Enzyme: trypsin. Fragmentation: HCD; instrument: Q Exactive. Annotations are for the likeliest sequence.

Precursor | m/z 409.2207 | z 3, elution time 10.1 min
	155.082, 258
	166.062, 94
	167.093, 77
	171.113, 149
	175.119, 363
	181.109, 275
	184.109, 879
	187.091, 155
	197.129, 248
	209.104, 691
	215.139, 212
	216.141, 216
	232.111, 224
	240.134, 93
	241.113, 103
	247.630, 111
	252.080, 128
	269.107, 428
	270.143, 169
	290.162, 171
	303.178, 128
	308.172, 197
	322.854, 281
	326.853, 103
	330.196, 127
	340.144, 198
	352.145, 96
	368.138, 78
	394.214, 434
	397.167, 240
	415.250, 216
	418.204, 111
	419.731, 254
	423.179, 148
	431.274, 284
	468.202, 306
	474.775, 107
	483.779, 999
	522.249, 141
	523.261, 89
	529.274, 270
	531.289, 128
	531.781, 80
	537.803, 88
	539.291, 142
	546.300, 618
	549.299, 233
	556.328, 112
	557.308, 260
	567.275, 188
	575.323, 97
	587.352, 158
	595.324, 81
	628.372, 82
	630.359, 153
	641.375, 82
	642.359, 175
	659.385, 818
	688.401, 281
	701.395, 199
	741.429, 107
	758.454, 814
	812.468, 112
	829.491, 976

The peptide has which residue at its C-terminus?
Lysine (K)

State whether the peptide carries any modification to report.
Yes. Modification(s): carbamidomethylation on the N-terminus.

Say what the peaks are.
m/z 171.11: int AV
m/z 181.11: int HA-CO
m/z 209.10: int HA
m/z 216.14: y3 2+
m/z 232.11: a2
m/z 241.11: int MH-CO
m/z 269.11: int MH
m/z 308.17: int HAV
m/z 322.85: y8 3+
m/z 330.20: y5 2+
m/z 340.14: int MHA
m/z 397.17: b3
m/z 415.25: y7 2+
m/z 431.27: y3
m/z 468.20: b4
m/z 474.78: y8-H2O 2+
m/z 483.78: y8 2+
m/z 529.27: y4-NH3
m/z 546.30: y4
m/z 549.30: y9 2+
m/z 567.28: b5
m/z 641.38: y5-H2O
m/z 642.36: y5-NH3
m/z 659.39: y5
m/z 741.43: y6-NH3
m/z 758.45: y6
m/z 812.47: y7-NH3
m/z 829.49: y7

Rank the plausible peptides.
{"(+57.02)-AMHAVIDRQK": "85%", "something else": "15%"}